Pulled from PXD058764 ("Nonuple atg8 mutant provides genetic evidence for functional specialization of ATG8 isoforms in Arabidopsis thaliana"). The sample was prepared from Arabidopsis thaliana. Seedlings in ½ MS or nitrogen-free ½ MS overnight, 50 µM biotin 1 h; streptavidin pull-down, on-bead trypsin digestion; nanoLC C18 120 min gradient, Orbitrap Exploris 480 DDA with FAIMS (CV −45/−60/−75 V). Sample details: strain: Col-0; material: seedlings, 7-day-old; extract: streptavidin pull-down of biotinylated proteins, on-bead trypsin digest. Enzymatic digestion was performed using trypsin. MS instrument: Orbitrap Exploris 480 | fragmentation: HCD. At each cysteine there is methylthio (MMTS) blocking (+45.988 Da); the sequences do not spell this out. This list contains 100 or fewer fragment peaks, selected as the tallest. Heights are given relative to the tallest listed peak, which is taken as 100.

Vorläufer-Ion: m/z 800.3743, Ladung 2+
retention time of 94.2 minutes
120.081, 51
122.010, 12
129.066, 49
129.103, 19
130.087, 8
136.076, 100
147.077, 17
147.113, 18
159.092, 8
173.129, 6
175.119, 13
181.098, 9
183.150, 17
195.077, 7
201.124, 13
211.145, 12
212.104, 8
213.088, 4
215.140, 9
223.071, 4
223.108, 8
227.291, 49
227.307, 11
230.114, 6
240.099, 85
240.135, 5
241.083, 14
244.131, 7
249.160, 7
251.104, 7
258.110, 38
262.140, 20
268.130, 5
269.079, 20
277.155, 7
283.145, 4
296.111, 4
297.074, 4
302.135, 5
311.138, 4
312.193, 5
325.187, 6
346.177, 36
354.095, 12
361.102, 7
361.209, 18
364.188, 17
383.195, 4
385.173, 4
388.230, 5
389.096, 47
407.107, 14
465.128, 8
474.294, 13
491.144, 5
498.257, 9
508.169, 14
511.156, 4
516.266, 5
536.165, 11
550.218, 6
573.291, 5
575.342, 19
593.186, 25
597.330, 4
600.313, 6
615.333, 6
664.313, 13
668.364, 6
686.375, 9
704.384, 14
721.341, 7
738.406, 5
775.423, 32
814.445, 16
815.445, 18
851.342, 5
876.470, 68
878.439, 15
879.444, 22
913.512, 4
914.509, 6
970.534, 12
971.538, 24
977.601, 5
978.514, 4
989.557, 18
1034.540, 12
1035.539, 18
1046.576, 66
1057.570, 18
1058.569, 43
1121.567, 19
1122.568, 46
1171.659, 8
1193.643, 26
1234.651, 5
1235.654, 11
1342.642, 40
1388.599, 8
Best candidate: EQCFGLTAETLVDK (very strong)
Formula: C68H110N16O24S2; Theoretical neutral mass: 1598.7320 Da; Error: +1.3 ppm; Backbone bonds with an ion: 12 of 13; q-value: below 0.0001; Observed mass: 1598.734 Da; Residues the ladder does not order: E1-Q2
Fragment matches: y1 +K = 147.113, y2 +D = 262.140, y3 +V = 361.209, y4 +L = 474.294, y5 +T = 575.342, y6 +E = 704.384, y7 +A = 775.423, y8 +T = 876.470, y9 +L = 989.557, y10 +G = 1046.576, y11 +F = 1193.643, y11^2 = 597.330, y12 +C = 1342.642, b2 +EQ = 258.110, b3 +C = 407.107, y1-18 = 129.103, y1-17 = 130.087, y2-18 = 244.131, y6-18 = 686.375, y9-18 = 971.538, b2-18 = 240.099, b2-17 = 241.083, b3-18 = 389.096, b4-18 = 536.165, b5-18 = 593.186, a2 = 230.114, LT internal = 215.140, CF-28 internal = 269.079, CF internal = 297.074, TAE internal = 302.135, CFG internal = 354.095, Imm-F = 120.081